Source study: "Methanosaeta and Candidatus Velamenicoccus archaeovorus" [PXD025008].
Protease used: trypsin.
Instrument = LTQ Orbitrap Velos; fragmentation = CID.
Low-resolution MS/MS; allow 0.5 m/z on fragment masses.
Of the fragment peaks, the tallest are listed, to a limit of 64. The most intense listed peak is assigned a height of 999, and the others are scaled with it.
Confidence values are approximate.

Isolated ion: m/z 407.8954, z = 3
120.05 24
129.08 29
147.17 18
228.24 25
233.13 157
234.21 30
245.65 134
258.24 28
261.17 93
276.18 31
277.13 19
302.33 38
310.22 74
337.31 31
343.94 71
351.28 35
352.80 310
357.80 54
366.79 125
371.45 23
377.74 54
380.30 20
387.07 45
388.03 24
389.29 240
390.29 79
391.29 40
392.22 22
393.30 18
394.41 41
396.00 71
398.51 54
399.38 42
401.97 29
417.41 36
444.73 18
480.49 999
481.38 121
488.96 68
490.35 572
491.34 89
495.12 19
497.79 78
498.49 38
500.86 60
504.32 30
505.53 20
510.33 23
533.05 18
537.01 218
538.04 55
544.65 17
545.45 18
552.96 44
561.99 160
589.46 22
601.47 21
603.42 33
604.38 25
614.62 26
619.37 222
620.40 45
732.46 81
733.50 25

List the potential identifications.
VKFEDITLEK
Confidence: 0.99

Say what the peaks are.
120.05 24 Imm-F
129.08 29 unknown
147.17 18 unknown
228.24 25 b_2
233.13 157 unknown
234.21 30 unknown
245.65 134 y_4 2+
258.24 28 y_2-H2O
261.17 93 unknown
276.18 31 y_2
277.13 19 unknown
302.33 38 unknown
310.22 74 b_5 2+
337.31 31 unknown
343.94 71 unknown
351.28 35 unknown
352.80 310 unknown
357.80 54 unknown
366.79 125 b_6 2+
371.45 23 unknown
377.74 54 unknown
380.30 20 unknown
387.07 45 unknown
388.03 24 unknown
389.29 240 y_3
390.29 79 y_3 isotope
391.29 40 unknown
392.22 22 unknown
393.30 18 unknown
394.41 41 unknown
396.00 71 unknown
398.51 54 unknown
399.38 42 unknown
401.97 29 unknown
417.41 36 b_7 2+
444.73 18 unknown
480.49 999 unknown
481.38 121 unknown
488.96 68 unknown
490.35 572 y_4
491.34 89 y_4 isotope
495.12 19 unknown
497.79 78 y_8 2+
498.49 38 unknown
500.86 60 unknown
504.32 30 b_4
505.53 20 unknown
510.33 23 unknown
533.05 18 unknown
537.01 218 unknown
538.04 55 unknown
544.65 17 unknown
545.45 18 unknown
552.96 44 unknown
561.99 160 y_9 2+
589.46 22 unknown
601.47 21 unknown
603.42 33 y_5
604.38 25 unknown
614.62 26 unknown
619.37 222 b_5
620.40 45 b_5 isotope
732.46 81 b_6
733.50 25 b_6 isotope

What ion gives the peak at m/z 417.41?
m/z 417.41, ion b_7 2+, the first 7 residues (VKFEDIT), charge 2+.